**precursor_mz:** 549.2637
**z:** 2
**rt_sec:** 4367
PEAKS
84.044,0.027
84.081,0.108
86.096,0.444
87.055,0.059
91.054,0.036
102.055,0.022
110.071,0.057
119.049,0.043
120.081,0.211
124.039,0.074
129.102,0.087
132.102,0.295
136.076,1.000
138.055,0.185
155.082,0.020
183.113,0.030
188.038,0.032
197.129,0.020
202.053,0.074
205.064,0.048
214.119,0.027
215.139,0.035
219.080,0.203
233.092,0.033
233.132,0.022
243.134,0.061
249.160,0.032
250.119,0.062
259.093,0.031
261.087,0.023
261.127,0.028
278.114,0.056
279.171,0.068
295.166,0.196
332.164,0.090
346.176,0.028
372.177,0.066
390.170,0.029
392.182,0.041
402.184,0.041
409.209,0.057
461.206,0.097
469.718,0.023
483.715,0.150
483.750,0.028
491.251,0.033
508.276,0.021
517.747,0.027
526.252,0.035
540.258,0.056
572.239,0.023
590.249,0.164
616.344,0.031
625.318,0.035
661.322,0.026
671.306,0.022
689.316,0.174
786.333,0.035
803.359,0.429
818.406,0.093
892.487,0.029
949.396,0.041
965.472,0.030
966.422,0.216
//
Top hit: AM(ox)LEEVNYI [99%]
Modifications: oxidation on M2
Calculated mass: 1096.5111 Da
Error: +1.6 ppm
Matched intensity: 72%
Protein: G1/S-specific cyclin-E2 (CCNE2, O96020)
Location: 365-373
Organism: Homo sapiens
Neutral mass: 1096.513 Da
Residues the ladder does not order: A1-M2
Matched peaks: y1 132.102, y2 295.166, y3 409.209, y4 508.276, b2 219.080, b3 332.164, b4 461.206, b5 590.249, b6 689.316, b7 803.359, b8 966.422, y3-NH3 392.182, y4-NH3 491.251, b2-CH4SO 155.082, b5-CH4SO 526.252, b5-H2O 572.239, b6-CH4SO 625.318, b6-H2O 671.306, b7-NH3 786.333, b8-NH3 949.396, a6 661.322, prec-H2O++ 540.258, VN internal 214.119, LE-CO internal 215.139, M(ox)L-CO internal 233.132, LE internal 243.134, NY-CO internal 250.119, EE internal 259.093, M(ox)L internal 261.127, NY internal 278.114, LEE internal 372.177, M(ox)LE internal 390.170, E-H2O immonium 84.044, L/I immonium 86.096, N immonium 87.055, E immonium 102.055, Y immonium 136.076

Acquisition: In terms of species, the sample is from Homo sapiens. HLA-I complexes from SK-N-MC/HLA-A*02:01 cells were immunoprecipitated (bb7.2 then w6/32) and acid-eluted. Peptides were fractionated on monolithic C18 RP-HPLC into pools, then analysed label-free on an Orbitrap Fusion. Sample conditions: run type: fraction series; strain: SK-N-MC expressing HLA-A*02:01; material: cells; health: Ewing sarcoma; treatment: interferon gamma; dose: 100 IU/mL; time: 24 h; extract: HLA class I peptides (bb7.2 immunoprecipitation); fraction: 3. The experiment did not involve protease digestion of the sample. Note that the data were acquired on Orbitrap Fusion with HCD fragmentation.